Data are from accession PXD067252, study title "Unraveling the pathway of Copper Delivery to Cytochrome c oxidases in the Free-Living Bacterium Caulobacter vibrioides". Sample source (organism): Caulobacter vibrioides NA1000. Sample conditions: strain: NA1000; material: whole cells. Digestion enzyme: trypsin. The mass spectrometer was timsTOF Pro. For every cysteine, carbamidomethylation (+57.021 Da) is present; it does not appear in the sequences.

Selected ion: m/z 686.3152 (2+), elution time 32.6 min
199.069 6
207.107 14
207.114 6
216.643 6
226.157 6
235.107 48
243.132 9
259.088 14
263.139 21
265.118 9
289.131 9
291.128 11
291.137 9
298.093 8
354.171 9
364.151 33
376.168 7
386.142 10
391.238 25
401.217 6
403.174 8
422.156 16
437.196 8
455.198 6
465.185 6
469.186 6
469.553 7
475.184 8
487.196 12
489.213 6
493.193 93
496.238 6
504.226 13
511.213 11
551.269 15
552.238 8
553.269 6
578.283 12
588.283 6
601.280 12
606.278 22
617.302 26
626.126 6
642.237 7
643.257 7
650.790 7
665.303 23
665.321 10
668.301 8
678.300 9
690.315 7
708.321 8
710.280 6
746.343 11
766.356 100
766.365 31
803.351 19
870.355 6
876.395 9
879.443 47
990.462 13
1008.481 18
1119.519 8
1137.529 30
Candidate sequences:
#1 AYEEITNCKPF 99%
Chemical formula: C61H90N14O20S
Precursor error: -1.3 ppm
Share of listed intensity explained: 64%
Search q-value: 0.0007
Species: Caulobacter vibrioides
Precursor neutral mass: 1370.616 Da
Order not shown by the fragments: P10-F11
Assignments: y6 (766.356); b4 (493.193); b2 (235.107); y7 (879.443); b3 (364.151); y9 (1137.529); y3 (391.238); y5 (665.303); b5 (606.278); y2 (263.139); b7-18 (803.351); y8 (1008.481); int(YEE) (422.156); y4 (551.269); int(TNCK) (504.226); y8-18 (990.462); a5 (578.283); int(EI) (243.132); int(CK) (289.131); int(NCK) (403.174); y9-18 (1119.519); b4-18 (475.184); y10^2 (650.790); int(KP) (226.157); y8-17^2 (496.238); int(ITNC) (489.213); a2 (207.114)